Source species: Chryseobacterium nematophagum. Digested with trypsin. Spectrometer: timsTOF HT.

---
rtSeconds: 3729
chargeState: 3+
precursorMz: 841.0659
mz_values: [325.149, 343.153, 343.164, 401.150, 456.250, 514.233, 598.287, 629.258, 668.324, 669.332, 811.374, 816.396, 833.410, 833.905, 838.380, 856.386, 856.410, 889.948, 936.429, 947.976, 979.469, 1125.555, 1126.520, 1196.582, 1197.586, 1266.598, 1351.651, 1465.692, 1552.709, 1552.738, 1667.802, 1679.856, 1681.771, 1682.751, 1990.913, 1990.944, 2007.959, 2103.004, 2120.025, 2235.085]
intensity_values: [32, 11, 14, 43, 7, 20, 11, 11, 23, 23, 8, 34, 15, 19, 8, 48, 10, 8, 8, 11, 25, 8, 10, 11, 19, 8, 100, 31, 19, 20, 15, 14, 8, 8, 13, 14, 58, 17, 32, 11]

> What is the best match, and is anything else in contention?
[Gln->pyro-Glu]-QSAMLDNLLSNPQFYFANEHAK [secure]

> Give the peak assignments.
ion	m/z
internal-LDN	343.164
b4	401.150
b5	514.233
y5	598.287
b6	629.258
y6	669.332
y7	816.396
y14 2+	833.410
y14 2+ M+1	833.905
b8-H2O	838.380
b8	856.386
y15 2+	889.948
y8	979.469
y9	1126.520
y21-H2O 2+	1196.582
y11	1351.651
y12	1465.692
y13	1552.709
y17-NH3	1990.944
y17	2007.959
y18-H2O	2103.004
y19-NH3	2235.085

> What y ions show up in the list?
y5, y6, y7, y8, y9, y11, y12, y13, y14, y15 and y17.

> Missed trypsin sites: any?
No missed sites.

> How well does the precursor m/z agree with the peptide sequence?
m/z calculated: 841.0654. Resulting error: +0.6 ppm.

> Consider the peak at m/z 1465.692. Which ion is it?
You are looking at y12 at m/z 1465.692, which corresponds to the last 12 residues (NPQFYFANEHAK), charge 1+.